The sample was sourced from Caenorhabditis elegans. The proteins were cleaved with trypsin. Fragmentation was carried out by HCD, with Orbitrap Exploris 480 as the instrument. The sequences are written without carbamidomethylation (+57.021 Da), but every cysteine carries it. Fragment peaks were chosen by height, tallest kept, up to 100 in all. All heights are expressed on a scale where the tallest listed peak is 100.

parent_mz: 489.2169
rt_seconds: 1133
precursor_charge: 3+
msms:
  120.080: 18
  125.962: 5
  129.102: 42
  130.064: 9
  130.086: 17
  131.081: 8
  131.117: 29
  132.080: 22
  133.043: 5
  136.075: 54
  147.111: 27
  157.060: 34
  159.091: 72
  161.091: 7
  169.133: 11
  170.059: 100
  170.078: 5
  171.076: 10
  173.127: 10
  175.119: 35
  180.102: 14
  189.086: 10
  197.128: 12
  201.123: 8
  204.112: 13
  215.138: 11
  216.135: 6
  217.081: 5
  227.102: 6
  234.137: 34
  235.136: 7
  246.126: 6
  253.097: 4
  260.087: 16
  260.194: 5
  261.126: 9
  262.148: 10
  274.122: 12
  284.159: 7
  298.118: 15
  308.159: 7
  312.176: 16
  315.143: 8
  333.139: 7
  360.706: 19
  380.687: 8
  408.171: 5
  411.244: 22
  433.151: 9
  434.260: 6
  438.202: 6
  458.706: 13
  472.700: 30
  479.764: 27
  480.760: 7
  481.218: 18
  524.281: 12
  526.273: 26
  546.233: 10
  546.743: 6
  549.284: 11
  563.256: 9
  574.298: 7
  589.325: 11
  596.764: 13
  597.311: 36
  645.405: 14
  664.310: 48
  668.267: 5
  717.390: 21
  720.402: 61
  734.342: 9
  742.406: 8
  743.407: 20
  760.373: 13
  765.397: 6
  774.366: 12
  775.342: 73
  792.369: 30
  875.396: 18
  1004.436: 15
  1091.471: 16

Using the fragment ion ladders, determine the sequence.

Neutral mass 1464.629 Da (precursor m/z 489.2169, 3+).

The y series is read from the C-terminus and starts from water plus a proton (19.018):
y1 175.119: +156.101 = R
y2 312.176: +137.057 = H
y3 411.244: +99.068 = V
y4 526.273: +115.029 = D
y5 597.311: +71.038 = A
y6 760.373: +163.062 = Y
y7 875.396: +115.023 = D
y8 1004.436: +129.040 = E
y9 1091.471: +87.035 = S
Subtract the last y ion from the whole peptide (MH+): 374.17 = an unresolved gap

These singly charged ions give only part of the sequence: <374.17>SEDYADVHR.

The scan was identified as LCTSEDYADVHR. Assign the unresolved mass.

374.17 = LC[Carbamidomethyl]T (calculated 374.162)
Peptide mass: 1464.630 Da (calculated).

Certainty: 0.99
Fragment ions:
  175.119 y1
  312.176 y2
  411.244 y3
  526.273 y4
  597.311 y5
  760.373 y6
  380.687 y6++
  875.396 y7
  438.202 y7++
  1004.436 y8
  1091.471 y9
  546.233 y9++
  596.764 y10++
  274.122 b2
  668.267 y11-NH3++
  246.126 a2
  133.043 immonium C(cam)
  136.075 immonium Y